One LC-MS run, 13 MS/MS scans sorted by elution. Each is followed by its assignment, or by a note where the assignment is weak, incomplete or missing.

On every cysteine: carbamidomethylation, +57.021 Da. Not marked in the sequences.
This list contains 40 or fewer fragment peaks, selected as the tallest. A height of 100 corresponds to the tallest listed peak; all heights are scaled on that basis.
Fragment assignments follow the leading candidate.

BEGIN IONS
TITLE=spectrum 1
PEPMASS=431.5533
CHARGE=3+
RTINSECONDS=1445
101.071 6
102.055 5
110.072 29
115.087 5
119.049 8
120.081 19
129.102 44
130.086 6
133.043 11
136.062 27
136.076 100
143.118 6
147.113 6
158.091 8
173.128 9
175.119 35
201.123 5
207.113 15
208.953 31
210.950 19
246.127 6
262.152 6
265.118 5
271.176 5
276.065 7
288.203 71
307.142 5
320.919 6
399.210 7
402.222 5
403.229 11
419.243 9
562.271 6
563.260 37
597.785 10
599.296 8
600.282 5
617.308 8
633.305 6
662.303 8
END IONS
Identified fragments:
  288.203 y2
  563.260 y4
  175.119 y1
  403.229 y3
  133.043 immonium C(cam)
  599.296 b5-18
  617.308 b5
  158.091 y1-17
  101.071 immonium Q
  271.176 y2-17
  600.282 b5-17
Candidate: KCLQSLCDLR [0.99]
Modifications: only the fixed ones
Cleavages seen: 5 of 9
Protein: RRP12-like protein (RRP12, Q5JTH9)
Order taken from the database: K1-S5

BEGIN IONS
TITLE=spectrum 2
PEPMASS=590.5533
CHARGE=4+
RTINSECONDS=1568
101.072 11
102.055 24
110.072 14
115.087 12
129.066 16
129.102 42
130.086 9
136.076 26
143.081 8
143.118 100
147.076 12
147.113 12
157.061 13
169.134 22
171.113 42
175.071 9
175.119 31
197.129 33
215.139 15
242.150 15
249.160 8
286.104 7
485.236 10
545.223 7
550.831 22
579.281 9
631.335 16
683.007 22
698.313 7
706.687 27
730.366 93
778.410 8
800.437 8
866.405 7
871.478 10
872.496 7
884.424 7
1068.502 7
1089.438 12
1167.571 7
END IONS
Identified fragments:
  143.118 a2
  730.366 y20^3
  171.113 b2
  175.119 y1
  706.687 y19^3
  102.055 immonium E
  550.831 y10^2
  683.007 y18^3
  129.066 AG internal
  242.150 b3
  115.087 AA-28 internal
  101.072 immonium Q
  871.478 y8-17
  800.437 y7-17
  143.081 AA internal
Candidate: AVAAGNSCRQEDVIATANLSRR [0.60]

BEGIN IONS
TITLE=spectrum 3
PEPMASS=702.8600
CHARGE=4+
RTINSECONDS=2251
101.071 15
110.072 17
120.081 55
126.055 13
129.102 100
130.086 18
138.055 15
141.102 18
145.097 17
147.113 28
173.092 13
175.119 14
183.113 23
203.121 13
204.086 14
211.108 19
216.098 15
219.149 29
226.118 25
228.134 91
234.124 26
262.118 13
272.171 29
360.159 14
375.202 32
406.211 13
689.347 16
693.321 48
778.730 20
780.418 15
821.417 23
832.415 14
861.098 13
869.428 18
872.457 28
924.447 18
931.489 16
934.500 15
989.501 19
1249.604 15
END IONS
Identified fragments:
  129.102 y1-18
  228.134 b2
  120.081 immonium F
  693.321 y6
  375.202 b3
  147.113 y1
  234.124 NF-28 internal
  821.417 y7
  211.108 b2-17
  989.501 y18^2
  130.086 y1-17
  924.447 y17-17^2
  689.347 y12^2
  934.500 y8
  780.418 b15^2
  101.071 immonium Q
  216.098 QS internal
  1249.604 y11
  262.118 NF internal
  406.211 y3
  861.098 y24^3
Candidate: INFVGGN(+0.98)KLQSTGNKAEDIKGTECVK [0.50]; alternatively INFVGGNKLQSTGN(+0.98)KAEDIKGTECVK [0.30]; alternatively INFVGGNKLQ(+0.98)STGNKAEDIKGTECVK [0.05]
The site of the modification is ambiguous.
Protein: Zinc finger RNA-binding protein (ZFR, Q96KR1)

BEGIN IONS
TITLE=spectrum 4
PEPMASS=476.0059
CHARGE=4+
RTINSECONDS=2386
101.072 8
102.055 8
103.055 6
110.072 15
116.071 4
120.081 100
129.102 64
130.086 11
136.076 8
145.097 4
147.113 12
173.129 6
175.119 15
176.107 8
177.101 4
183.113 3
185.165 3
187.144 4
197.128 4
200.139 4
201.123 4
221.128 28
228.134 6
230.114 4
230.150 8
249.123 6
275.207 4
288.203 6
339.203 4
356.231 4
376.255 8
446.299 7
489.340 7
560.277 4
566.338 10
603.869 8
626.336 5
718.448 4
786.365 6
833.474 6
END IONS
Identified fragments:
  120.081 immonium F
  129.102 y1-18
  221.128 a2
  147.113 y1
  130.086 y1-17
  101.072 immonium Q
  102.055 immonium E
  376.255 y3
  230.150 TK internal
  489.340 y4
  228.134 LN internal
  249.123 b2
  833.474 y7
  200.139 LN-28 internal
  275.207 y2
  230.114 TQ internal
  718.448 y6
  356.231 KLN internal
Candidate: FTKLNESTFDTQITKK [0.90]
Modifications: none
Cleavages seen: 7 of 15
Protein: DNA-dependent protein kinase catalytic subunit (PRKDC, P78527)
Order taken from the database: F1-T2, K3-F9, T11-Q12

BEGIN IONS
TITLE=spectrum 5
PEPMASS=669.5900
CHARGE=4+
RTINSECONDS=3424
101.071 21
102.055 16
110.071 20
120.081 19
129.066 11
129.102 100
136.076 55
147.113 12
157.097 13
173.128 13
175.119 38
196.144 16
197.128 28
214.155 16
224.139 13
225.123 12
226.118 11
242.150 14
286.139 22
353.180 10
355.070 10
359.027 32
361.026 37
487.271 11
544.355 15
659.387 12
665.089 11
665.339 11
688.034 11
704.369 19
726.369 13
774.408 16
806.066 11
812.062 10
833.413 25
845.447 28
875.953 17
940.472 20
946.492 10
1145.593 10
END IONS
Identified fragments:
  136.076 immonium Y
  175.119 y1
  845.447 y7
  101.071 a1
  214.155 a2
  102.055 immonium E
  774.408 y6
  544.355 y4
  242.150 b2
  224.139 b2-18
  726.369 y20^3
  659.387 y5
  225.123 b2-17
  665.089 precursor-18^4
  688.034 y19^3
  129.066 AG internal
  665.339 precursor-17^4
  487.271 y8^2
  812.062 y22^3
  1145.593 y10
  353.180 b3-17
Candidate: QLQEDAARLQ(+0.98)AAYAGDKADDIQKR [0.45]; alternatively QLQ(+0.98)EDAARLQAAYAGDKADDIQKR [0.40]
The site of the modification is ambiguous.
Protein: Spectrin beta chain, non-erythrocytic 1 (SPTBN1, Q01082)

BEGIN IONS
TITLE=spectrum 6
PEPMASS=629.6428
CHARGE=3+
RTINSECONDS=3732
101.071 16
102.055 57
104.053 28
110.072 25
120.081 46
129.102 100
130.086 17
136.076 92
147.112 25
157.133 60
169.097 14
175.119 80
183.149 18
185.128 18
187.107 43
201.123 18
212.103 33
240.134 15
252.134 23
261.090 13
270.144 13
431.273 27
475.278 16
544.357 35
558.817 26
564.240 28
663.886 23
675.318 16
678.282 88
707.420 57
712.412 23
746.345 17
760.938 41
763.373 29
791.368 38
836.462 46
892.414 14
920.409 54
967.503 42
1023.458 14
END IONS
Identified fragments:
  136.076 immonium Y
  678.282 b5
  175.119 y1
  102.055 a1
  707.420 y5
  920.409 b7
  836.462 y6
  967.503 y7
  791.368 b6
  544.357 y4
  763.373 a6
  564.240 b4
  104.053 immonium M
  431.273 y3
  101.071 immonium Q
  892.414 a7
  261.090 EM internal
Candidate: ERYDNLEMEYLQKR [0.99]
Modifications: none
Cleavages seen: 9 of 13
Protein: Nuclear pore complex protein Nup133 (NUP133, Q8WUM0)
Order taken from the database: E1-D4, Q12-K13

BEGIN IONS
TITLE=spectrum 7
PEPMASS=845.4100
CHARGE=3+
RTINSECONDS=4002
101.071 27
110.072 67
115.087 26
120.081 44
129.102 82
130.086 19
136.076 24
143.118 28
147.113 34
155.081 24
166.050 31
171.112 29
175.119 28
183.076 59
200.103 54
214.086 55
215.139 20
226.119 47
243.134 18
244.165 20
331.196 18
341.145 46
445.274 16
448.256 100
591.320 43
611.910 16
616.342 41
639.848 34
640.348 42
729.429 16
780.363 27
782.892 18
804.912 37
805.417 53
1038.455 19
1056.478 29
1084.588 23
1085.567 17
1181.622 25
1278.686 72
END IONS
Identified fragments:
  448.256 y4
  129.102 y1-18
  1278.686 y13
  110.072 immonium H
  183.076 b2-17
  200.103 b2
  226.119 QP internal
  120.081 immonium F
  591.320 y12^2
  640.348 y13^2 13C
  616.342 y6
  147.113 y1
  639.848 y13^2
  101.071 immonium Q
  1181.622 y12
  155.081 PG internal
  1084.588 y11
  130.086 y1-17
Candidate: AQPQ(+0.98)DSATFAHTPPPAQATPAPGFK [0.60]; alternatively AQPQDSATFAHTPPPAQATPAPGFK selected as M+1 [0.25]
The 1 Da shift has two readings: isotope or deamidation.
Protein: Histone-lysine N-methyltransferase SETD1B (SETD1B, Q9UPS6)

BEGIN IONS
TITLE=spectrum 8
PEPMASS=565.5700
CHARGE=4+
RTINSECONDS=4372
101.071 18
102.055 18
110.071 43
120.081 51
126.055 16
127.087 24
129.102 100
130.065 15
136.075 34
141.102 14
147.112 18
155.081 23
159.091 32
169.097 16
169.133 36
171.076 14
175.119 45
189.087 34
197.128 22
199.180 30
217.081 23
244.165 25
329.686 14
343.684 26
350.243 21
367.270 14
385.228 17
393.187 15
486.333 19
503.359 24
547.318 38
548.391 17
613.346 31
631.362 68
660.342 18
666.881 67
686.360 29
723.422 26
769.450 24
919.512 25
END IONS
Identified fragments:
  631.362 y11^2
  666.881 y12^2
  175.119 y1
  110.071 immonium H
  547.318 y9^2
  613.346 y17^3
  723.422 y13^2
  919.512 y17^2
  769.450 y6
  101.071 a2
  385.228 y6^2
  393.187 PASH internal
Candidate: AGPPVPASHIAPAPVQPPMIRR [0.90]
Modifications: none
Cleavages seen: 7 of 21
Protein: AT-rich interactive domain-containing protein 1A (ARID1A, O14497)
Order taken from the database: A1-V5, P6-H9, P12-A13, P14-Q16, P17-R21

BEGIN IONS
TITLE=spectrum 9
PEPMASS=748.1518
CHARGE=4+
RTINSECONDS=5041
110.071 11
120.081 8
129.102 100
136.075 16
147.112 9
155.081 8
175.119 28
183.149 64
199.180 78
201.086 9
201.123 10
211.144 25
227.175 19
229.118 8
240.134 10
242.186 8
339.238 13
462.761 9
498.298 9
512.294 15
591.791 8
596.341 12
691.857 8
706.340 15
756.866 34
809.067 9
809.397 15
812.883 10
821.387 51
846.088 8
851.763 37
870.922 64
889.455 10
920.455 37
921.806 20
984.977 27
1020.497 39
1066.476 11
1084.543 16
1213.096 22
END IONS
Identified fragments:
  199.180 a2
  870.922 y14^2
  183.149 LP-28 internal
  821.387 y13^2
  1020.497 y17^2
  851.763 y22^3
  756.866 y12^2
  175.119 y1
  984.977 y16^2
  211.144 LP internal
  1213.096 y21^2
  921.806 y24^3
  227.175 b2
  136.075 immonium Y
  1084.543 y18^2
  706.340 y11^2
  809.397 y21^3 13C
  339.238 PLK internal
  596.341 PLKGAE internal
  1066.476 y8-17
  201.123 EV-28 internal
  889.455 y23^3
  201.086 AE internal
  809.067 y21^3
  229.118 EV internal
  591.791 y9^2
  242.186 LK internal
Candidate: LLPLKGAEKAEVVETTQVYTEEETRR [0.99]
Modifications: none
Cleavages seen: 13 of 25
Protein: Plectin (PLEC, Q15149)
Order taken from the database: G6-E8, E11-V12, T16-Q17, V18-R25

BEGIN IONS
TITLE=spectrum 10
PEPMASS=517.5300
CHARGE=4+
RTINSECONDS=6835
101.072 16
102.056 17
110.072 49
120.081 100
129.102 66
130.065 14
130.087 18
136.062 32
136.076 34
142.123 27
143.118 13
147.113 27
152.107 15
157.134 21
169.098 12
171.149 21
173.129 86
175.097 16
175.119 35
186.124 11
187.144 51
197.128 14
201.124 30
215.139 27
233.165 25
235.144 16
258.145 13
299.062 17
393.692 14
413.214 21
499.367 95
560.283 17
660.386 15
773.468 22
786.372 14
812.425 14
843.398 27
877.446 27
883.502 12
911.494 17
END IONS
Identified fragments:
  120.081 immonium F
  129.102 y1-18
  187.144 a2
  110.072 immonium H
  843.398 y7
  877.446 y16^2
  215.139 b2
  147.113 y1
  413.214 y3
  130.087 y1-17
  560.283 y4
  102.056 immonium E
  197.128 b2-18
  393.692 y6^2
  786.372 y6
  258.145 y2-18
Candidate: LTVDEAVRAGLVGPEFHEK [0.90]
Modifications: none
Cleavages seen: 7 of 18
Protein: Plectin (PLEC, Q15149)
Order taken from the database: L1-T2, D4-V12, P14-E15, H17-E18

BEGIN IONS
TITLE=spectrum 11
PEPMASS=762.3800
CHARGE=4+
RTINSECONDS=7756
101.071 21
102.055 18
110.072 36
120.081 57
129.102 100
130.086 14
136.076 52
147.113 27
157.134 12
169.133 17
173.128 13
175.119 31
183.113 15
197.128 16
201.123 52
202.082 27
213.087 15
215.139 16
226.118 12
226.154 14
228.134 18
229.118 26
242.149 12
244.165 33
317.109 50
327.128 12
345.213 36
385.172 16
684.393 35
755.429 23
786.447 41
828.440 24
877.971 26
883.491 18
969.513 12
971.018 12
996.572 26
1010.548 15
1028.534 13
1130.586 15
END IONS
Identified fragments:
  129.102 y1-18
  120.081 immonium F
  317.109 b3
  786.447 y7
  110.072 immonium H
  244.165 y2
  202.082 b2
  147.113 y1
  877.971 y16^2
  828.440 y15^2
  102.055 immonium E
  1130.586 y21^2
  1010.548 y9
  130.086 y1-17
  226.154 y2-18
  1028.534 y19^2
  971.018 y18^2
Candidate: SNDIDLEGFDSVVSSTEKLSHPTTSRPK [0.90]
Modifications: none
Cleavages seen: 11 of 27
Protein: SH3 domain-containing kinase-binding protein 1 (SH3KBP1, Q96B97)
Order taken from the database: S1-N2, I4-E7, G8-F9, S11-V12, S14-L19, S20-H21, P22-R26

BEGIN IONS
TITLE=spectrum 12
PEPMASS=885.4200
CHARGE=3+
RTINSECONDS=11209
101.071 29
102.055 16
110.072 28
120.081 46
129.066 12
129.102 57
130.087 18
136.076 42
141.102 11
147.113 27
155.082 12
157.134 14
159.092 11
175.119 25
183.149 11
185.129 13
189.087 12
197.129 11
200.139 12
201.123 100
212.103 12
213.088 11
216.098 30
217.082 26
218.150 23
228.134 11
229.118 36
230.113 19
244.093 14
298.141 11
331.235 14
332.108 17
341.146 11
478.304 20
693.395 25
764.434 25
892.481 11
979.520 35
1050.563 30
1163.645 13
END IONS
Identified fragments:
  201.123 a2
  129.102 y1-18
  120.081 immonium F
  229.118 b2
  979.520 y9
  216.098 QS internal
  1050.563 y10
  101.071 immonium Q
  147.113 y1
  217.082 SE internal
  764.434 y7
  693.395 y6
  218.150 y2
  478.304 y4
  230.113 QT internal
  130.087 y1-17
  332.108 SED internal
  102.055 immonium E
  157.134 AL-28 internal
  331.235 y3
  244.093 DQ internal
  185.129 AL internal
  1163.645 y11
  212.103 QT-18 internal
  189.087 SE-28 internal
  200.139 y2-18
  892.481 y8
  298.141 b3-18
Candidate: DISEDQSSAEQTQ(+0.98)ALASQASQFLAK [0.30]; alternatively DISEDQSSAEQ(+0.98)TQALASQASQFLAK [0.30]; alternatively DISEDQ(+0.98)SSAEQTQALASQASQFLAK [0.30]
The site of the modification is ambiguous.
Protein: Microtubule organization protein AKNA (AKNA, Q7Z591)

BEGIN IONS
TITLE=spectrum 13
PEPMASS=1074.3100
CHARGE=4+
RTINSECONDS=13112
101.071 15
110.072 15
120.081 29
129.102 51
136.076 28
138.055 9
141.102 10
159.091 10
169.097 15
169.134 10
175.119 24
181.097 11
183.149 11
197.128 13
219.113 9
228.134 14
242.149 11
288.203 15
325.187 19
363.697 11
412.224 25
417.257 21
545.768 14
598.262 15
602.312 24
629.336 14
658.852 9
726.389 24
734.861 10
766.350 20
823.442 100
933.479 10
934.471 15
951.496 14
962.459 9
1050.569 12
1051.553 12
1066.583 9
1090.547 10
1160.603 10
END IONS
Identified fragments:
  823.442 y7
  120.081 immonium F
  412.224 y7^2
  175.119 y1
  726.389 y6
  602.312 b11^2
  417.257 y3
  766.350 b7
  325.187 PVQ internal
  101.071 immonium Q
  934.471 y8-17
  598.262 b5
  169.097 PA internal
  228.134 VQ internal
  545.768 b10^2
  629.336 y5
  951.496 y8
  197.128 PV internal
  1050.569 y9
  363.697 y6^2
  242.149 QL internal
  141.102 PA-28 internal
  169.134 PV-28 internal
  1090.547 b10
  1160.603 y10-18
  933.479 y8-18
  658.852 b12^2
  962.459 b9
Candidate: KPCPDPAPVQLIVQFLEQASKPSVNEQNQVQPPPDNKR selected as M+1 [0.85]
Modifications: only the fixed ones
Cleavages seen: 13 of 37
Protein: Integrator complex subunit 8 (INTS8, Q75QN2)
Order taken from the database: K1-D5, P6-A7, P8-V9, V13-Q29, P34-D35, N36-K37

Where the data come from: The sample material stems from Homo sapiens. Digestion enzyme: trypsin. Fragmentation method: HCD.